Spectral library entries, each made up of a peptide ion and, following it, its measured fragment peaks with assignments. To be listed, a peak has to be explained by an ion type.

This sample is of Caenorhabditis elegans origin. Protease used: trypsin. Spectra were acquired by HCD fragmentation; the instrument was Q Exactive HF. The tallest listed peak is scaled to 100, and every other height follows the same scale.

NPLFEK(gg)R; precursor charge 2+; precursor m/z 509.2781
903.51:11.0 y6
806.45:40.4 y5
693.37:100.0 y4
546.30:27.4 y3
500.77:11.6 precursor-NH3++
452.26:40.0 y6++
417.26:19.0 y2
325.19:22.4 b3
308.16:24.3 b3-NH3
307.18:11.2 b3-H2O
212.10:20.4 b2
211.14:14.7 internal PL
195.08:14.1 b2-NH3
184.11:17.3 a2
183.15:24.3 internal PL-CO
175.12:19.3 y1
120.08:21.3 immonium F
102.06:12.2 immonium E
87.06:13.6 a1
86.10:86.3 immonium L/I
84.04:11.8 immonium E-H2O
P(correct): 0.99

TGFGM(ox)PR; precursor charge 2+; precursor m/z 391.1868
680.32:21.7 y6
623.30:24.6 y5
616.32:18.4 y6-CH4SO
559.30:23.1 y5-CH4SO
476.23:46.8 y4
412.23:20.0 y4-CH4SO
312.15:13.2 y5++
272.17:14.1 y2
159.08:38.4 b2
131.08:33.1 a2
120.08:100.0 immonium F
74.06:79.1 a1
70.07:64.0 immonium P
P(correct): 0.95

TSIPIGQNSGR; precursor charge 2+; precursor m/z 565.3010
828.43:54.6 y8
731.38:7.2 y7
618.30:22.8 y6
414.72:42.2 y8++
284.16:10.8 b3-H2O
232.14:6.4 y2
211.14:8.9 internal IP
189.09:10.7 b2
183.15:16.8 internal IP-CO
171.08:4.3 b2-H2O
101.07:5.0 immonium Q
87.06:4.4 immonium N
86.10:100.0 immonium L/I
84.04:5.6 immonium Q-NH3
P(correct): 0.99

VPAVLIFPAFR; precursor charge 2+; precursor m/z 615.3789
1130.67:6.3 y10
1033.62:39.4 y9
962.58:32.9 y8
863.51:79.7 y7
750.43:70.8 y6
637.35:58.3 y5
565.84:12.0 y10++
494.33:11.8 internal PAVLI
490.28:30.4 y4
480.32:9.5 b5
473.25:6.6 y4-NH3
452.32:6.0 a5
381.25:36.3 internal PAVL
367.23:19.6 b4
339.24:22.6 a4
268.17:100.0 b3
240.17:6.1 a3
227.18:5.5 internal LI
199.18:8.2 internal LI-CO
197.13:34.7 b2
175.12:10.9 y1
171.11:6.4 internal AV
169.13:21.7 a2
169.10:56.8 internal PA
143.12:13.5 internal AV-CO
141.10:14.5 internal PA-CO
120.08:32.7 immonium F
86.10:78.6 immonium L/I
P(correct): 0.90

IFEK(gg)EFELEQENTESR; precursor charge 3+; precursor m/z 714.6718
1510.67:13.2 y12
1381.62:16.8 y11
1234.55:15.1 y10
1150.58:12.7 b8
1105.51:36.8 y9
1037.49:39.5 b7
1019.48:13.0 b7-H2O
992.42:57.6 y8
975.40:15.4 y8-NH3
974.42:16.2 y8-H2O
863.38:100.0 y7
846.36:38.8 y7-NH3
761.38:18.0 b5
735.33:91.8 y6
717.31:12.3 y6-H2O
648.30:24.6 internal FEK(gg)E
606.28:78.4 y5
519.26:21.6 b7++
501.23:12.0 internal EK(gg)E
492.24:32.8 y4
423.19:18.9 y7-H2O++
391.19:21.0 y3
390.20:12.3 b3
372.19:23.7 b3-H2O
277.12:20.7 internal FE
262.15:46.1 y2
261.16:41.1 b2
258.11:16.4 internal EQ
249.12:13.8 internal FE-CO
243.13:18.6 internal EL
240.10:16.2 internal EQ-H2O
233.16:94.1 a2
215.14:17.2 internal EL-CO
175.12:18.4 y1
P(correct): 0.99